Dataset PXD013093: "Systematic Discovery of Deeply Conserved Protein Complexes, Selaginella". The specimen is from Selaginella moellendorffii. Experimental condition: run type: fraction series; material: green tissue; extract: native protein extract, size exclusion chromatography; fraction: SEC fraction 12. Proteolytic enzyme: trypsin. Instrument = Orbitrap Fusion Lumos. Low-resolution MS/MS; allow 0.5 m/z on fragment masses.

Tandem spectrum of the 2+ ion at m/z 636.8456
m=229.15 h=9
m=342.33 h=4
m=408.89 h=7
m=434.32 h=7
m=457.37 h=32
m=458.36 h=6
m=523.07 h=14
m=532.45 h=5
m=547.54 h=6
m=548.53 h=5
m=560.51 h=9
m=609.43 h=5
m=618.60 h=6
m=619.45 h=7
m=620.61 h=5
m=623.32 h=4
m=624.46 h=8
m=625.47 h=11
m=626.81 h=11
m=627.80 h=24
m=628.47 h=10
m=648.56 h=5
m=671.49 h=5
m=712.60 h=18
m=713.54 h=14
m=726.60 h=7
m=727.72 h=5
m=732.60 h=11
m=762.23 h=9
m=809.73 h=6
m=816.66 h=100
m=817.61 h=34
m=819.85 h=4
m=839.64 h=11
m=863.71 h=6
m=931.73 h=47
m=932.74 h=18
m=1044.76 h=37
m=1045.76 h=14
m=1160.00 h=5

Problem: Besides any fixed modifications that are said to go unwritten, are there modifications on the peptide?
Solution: No, nothing to report.

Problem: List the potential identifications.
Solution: LDIDPATITWK (firm)

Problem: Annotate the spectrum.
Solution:
229.15 b2
342.33 b3
408.89 y7++
434.32 y3
457.37 b4
458.36 b4 13C
523.07 y9++
547.54 y4
625.47 b6
627.80 precursor-H2O++
648.56 y5
726.60 b7
816.66 y7
817.61 y7 13C
839.64 b8
931.73 y8
932.74 y8 13C
1044.76 y9
1045.76 y9 13C

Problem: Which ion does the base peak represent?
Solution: What appears at m/z 816.66 is y7, namely the last 7 residues (PATITWK), charge 1+.